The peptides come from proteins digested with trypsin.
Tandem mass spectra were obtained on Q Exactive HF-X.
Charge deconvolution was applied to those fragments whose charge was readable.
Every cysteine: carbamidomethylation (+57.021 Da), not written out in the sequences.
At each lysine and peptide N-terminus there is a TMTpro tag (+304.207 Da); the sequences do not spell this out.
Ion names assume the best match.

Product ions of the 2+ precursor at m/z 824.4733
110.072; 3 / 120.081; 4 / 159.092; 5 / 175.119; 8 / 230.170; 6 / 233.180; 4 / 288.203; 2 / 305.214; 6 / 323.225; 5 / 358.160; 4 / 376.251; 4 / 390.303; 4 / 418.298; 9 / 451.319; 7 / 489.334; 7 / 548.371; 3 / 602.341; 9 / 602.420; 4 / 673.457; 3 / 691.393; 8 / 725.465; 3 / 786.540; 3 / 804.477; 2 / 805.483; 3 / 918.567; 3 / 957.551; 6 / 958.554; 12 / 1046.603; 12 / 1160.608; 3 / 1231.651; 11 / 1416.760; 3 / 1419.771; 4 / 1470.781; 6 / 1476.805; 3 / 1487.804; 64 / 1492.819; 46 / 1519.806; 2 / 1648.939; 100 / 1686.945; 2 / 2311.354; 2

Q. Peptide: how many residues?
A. Residues: 11.

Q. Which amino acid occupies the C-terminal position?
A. R = arginine.

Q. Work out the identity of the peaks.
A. 175.119: y1 +R | 602.341: y4 +WIQ | 957.551: y7 +LLE | 418.298: b1 +L | 489.334: b2 +A | 691.393: b4 +SD | 804.477: b5 +L | 1046.603: b7 +LE | 390.303: a1 | 548.371: a3 | 159.092: immonium W | 305.214: tag ion

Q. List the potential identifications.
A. LASDLLEWIQR, 0.98

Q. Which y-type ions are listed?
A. y1, y4 and y7.

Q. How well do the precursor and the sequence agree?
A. The expected m/z is 824.4731, making the error +0.2 ppm.

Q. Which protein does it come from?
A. Alpha-actinin-4 (ACTN4, A0A9F5IVS1), residues 217 to 227.

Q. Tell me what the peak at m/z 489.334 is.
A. m/z 489.334 is labelled b2, which refers to the first 2 residues (LA), charge 1+.